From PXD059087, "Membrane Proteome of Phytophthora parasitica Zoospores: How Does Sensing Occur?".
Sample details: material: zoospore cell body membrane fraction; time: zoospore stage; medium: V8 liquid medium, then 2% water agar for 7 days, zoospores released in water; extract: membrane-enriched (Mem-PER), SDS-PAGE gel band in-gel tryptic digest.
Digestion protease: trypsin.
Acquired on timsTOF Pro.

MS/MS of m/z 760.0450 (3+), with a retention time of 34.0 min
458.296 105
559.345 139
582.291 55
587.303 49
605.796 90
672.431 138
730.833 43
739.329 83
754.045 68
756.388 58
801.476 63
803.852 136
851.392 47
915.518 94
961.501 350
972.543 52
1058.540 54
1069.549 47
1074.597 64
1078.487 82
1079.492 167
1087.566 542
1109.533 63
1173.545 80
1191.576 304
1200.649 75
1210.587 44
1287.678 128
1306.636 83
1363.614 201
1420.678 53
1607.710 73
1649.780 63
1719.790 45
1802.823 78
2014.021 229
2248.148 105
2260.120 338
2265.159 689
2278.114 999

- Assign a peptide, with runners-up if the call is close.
  YTVLDHDFSIN[Deamidated]GNELTPTLK
Certainty: confident, 99%

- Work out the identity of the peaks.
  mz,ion
458.296,y4
559.345,y5
672.431,y6
730.833,b13-NH3++
739.329,b13++
754.045,precursor-H2O+++
801.476,y7
803.852,b14++
851.392,b15-H2O++
915.518,y8
972.543,y9
1069.549,y10-H2O
1078.487,b9
1087.566,y10
1173.545,b10-H2O
1191.576,b10
1200.649,y11
1287.678,y12
1363.614,b12
1719.790,b15
1802.823,b16-H2O
2014.021,y18